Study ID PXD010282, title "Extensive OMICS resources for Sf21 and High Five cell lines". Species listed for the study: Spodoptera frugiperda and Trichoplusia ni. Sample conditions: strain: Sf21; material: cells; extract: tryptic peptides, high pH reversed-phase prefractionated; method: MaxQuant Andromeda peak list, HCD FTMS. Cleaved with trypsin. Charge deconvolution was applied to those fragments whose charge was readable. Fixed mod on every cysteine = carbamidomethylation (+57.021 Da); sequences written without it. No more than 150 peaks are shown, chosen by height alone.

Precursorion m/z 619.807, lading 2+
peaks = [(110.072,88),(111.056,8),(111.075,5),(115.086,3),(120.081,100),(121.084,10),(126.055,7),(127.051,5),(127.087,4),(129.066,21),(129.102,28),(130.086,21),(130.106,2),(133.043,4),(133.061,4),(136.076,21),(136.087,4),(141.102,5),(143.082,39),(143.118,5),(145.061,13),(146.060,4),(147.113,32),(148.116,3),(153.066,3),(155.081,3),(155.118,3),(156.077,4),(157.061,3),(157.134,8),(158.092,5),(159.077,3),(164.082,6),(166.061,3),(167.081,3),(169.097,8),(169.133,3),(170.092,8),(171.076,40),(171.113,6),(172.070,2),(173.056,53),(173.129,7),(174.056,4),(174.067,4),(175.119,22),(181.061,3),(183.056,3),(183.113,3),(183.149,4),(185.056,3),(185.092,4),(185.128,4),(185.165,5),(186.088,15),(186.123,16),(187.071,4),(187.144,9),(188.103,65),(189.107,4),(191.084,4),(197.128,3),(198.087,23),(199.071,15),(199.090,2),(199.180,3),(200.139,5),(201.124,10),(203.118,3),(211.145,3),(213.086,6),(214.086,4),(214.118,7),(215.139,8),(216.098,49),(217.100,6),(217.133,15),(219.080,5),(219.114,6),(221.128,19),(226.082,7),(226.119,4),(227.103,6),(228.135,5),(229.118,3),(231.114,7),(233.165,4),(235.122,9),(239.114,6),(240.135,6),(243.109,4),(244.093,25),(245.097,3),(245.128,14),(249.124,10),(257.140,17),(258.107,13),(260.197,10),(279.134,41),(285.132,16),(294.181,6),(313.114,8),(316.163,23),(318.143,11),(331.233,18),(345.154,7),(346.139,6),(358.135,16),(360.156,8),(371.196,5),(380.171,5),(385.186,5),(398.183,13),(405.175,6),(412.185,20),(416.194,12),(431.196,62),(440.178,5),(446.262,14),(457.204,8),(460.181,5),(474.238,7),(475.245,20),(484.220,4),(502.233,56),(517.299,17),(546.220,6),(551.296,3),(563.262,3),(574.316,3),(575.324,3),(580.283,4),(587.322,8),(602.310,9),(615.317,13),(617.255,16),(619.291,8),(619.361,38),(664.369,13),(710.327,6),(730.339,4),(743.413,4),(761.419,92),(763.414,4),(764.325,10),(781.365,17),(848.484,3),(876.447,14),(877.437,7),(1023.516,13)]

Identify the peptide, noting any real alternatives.
NTFDPFADAIK - near certain, 99%

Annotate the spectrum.
immonium F at 120.081, y7 at 761.419, a2 at 188.103, internal DPFA at 431.196, internal PFADA at 502.233, b2 at 216.098, y1 at 147.113, y1-H2O at 129.102, b2-H2O at 198.087, internal PFA at 316.163, y1-NH3 at 130.086, y3 at 331.233, y5 at 517.299, b2-NH3 at 199.071, y8 at 876.447, y4 at 446.262, internal ADA at 258.107, y9 at 1023.516, internal PFADAI at 615.317, y6 at 664.369, y2 at 260.197, immonium F iso1 at 121.084, internal FDP at 360.156, b3-H2O at 345.154, b2 iso1 at 217.100, b3-NH3 at 346.139, internal FADA at 405.175, internal ADAI at 371.196, b4-H2O at 460.181, y7-H2O at 743.413, a2 iso1 at 189.107, y1 iso1 at 148.116, b2-H2O iso1 at 199.090, y1-H2O iso1 at 130.106

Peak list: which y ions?
y1, y2, y3, y4, y5, y6, y7, y8 and y9.

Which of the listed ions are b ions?
b2.